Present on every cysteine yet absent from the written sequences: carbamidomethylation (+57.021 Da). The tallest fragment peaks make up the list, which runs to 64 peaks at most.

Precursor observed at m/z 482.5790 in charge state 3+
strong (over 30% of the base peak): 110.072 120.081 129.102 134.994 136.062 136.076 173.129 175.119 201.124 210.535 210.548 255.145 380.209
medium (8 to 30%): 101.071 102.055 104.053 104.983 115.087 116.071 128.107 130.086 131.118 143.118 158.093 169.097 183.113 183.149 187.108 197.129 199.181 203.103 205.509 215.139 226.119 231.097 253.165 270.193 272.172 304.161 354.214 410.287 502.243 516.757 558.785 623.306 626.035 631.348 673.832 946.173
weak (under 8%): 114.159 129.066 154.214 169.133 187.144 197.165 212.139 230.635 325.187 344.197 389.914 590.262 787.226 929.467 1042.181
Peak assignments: 102.055 imm(E), 158.093 y1-NH3, 173.129 a2, 175.119 y1, 183.113 b2-H2O, 201.124 b2, 230.635 y3++, 304.161 y2, 380.209 y6++, 502.243 y8++, 558.785 y9++, 623.306 y10++, 673.832 y11++
Sequence: VTELEDVAERER (confidence 99%)
Mods: none
Elemental formula: C59H100N18O24
Monoisotopic mass: 1444.7158 Da
Matched intensity: 27%
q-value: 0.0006

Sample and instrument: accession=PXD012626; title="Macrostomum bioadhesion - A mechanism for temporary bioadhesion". Taxon: Macrostomum lignano. Footprint, tail tissue or PNA pull-down proteins reduced (DTT), alkylated (iodoacetamide), digested with trypsin, chymotrypsin, V8, LysC or LysN, ZipTip C18 cleanup; nano-HPLC C18 column coupled to Q Exactive. Conditions of this sample: strain: DV1. Protease: trypsin. The measurements used Q Exactive as the mass spectrometer and HCD for fragmentation.